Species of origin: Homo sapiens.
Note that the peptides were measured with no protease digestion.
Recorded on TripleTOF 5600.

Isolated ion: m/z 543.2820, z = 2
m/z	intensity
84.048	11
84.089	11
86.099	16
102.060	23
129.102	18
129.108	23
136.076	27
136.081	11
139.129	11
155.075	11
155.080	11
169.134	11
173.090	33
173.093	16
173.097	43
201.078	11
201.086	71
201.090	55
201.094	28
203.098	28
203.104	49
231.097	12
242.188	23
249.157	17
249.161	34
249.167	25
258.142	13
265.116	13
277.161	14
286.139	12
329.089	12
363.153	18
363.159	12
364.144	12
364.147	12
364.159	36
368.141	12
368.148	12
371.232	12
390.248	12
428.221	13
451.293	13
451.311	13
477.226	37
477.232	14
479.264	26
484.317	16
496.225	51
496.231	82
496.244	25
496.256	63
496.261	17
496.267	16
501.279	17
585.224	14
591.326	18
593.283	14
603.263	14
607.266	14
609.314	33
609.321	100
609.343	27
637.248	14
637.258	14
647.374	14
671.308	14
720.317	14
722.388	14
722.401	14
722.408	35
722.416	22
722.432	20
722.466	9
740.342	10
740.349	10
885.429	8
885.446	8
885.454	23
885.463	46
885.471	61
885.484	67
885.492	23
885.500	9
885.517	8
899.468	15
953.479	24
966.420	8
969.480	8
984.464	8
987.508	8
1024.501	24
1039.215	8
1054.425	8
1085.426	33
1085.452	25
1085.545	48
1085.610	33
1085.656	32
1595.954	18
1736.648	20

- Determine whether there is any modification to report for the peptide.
  Negative.

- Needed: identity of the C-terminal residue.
  Tyrosine (Y).

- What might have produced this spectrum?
  AEYLIKEGY (0.99)

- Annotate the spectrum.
  m/z 136.076: immonium Y
m/z 173.093: a2
m/z 201.086: b2
m/z 364.147: b3
m/z 368.148: y3
m/z 477.232: b4
m/z 496.244: y4
m/z 609.321: y5
m/z 722.408: y6
m/z 885.471: y7
m/z 1085.545: precursor

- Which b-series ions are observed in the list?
  b2, b3 and b4.

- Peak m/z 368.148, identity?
  m/z 368.148 is labelled y3, which refers to the last 3 residues (EGY), charge 1+.

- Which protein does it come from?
  Prolyl endopeptidase (PREP, P48147), residues 534 to 542.

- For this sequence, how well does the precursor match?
  The m/z should be 543.2793 in theory, so the error is +4.9 ppm.